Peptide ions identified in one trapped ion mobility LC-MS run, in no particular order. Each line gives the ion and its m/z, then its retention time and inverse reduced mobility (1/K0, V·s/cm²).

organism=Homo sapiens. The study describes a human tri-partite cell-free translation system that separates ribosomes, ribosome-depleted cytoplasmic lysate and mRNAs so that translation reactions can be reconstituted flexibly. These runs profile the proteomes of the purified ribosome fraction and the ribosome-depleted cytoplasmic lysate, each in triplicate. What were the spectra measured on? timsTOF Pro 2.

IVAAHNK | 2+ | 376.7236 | 5.5 min | 0.741
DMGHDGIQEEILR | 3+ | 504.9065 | 57.1 min | 0.777
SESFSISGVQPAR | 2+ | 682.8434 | 54.5 min | 0.958
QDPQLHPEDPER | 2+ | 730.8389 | 23.3 min | 0.960
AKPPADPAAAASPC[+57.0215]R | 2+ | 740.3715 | 22.0 min | 0.987
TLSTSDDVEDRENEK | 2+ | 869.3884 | 18.7 min | 1.049
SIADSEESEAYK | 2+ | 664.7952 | 25.8 min | 0.896
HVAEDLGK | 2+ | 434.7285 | 11.2 min | 0.804
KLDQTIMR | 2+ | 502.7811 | 24.1 min | 0.827
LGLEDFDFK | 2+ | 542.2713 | 83.9 min | 0.860
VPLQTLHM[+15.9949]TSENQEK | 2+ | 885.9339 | 28.4 min | 1.085
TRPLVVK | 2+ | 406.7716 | 15.4 min | 0.811
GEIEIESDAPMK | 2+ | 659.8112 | 50.2 min | 0.951
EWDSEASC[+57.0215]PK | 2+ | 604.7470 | 23.4 min | 0.899
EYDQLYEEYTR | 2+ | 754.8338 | 58.0 min | 0.999
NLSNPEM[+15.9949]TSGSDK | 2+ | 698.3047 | 15.9 min | 0.928
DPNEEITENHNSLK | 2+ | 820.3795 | 26.8 min | 1.024
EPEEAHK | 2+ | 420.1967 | 2.2 min | 0.737
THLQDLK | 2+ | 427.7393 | 14.5 min | 0.773
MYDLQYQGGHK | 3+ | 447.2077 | 31.7 min | 0.747
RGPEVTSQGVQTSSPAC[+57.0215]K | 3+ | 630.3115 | 22.4 min | 0.839
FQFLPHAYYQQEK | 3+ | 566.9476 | 63.1 min | 0.926
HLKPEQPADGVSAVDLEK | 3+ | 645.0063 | 42.2 min | 0.913
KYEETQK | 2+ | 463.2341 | 3.8 min | 0.782
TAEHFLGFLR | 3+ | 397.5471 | 68.7 min | 0.747
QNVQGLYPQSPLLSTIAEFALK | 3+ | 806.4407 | 105.3 min | 1.041
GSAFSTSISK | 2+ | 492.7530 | 31.1 min | 0.796
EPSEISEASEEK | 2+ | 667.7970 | 22.0 min | 0.924
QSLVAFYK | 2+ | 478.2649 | 57.7 min | 0.813
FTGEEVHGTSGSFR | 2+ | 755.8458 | 29.3 min | 1.005
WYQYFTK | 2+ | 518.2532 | 55.7 min | 0.849
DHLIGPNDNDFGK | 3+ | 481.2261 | 42.3 min | 0.737
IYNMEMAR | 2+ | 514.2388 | 39.8 min | 0.861
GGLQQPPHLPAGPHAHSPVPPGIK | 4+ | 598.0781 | 49.9 min | 0.944
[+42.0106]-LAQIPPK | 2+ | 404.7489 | 36.8 min | 0.727
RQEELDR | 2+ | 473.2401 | 8.9 min | 0.779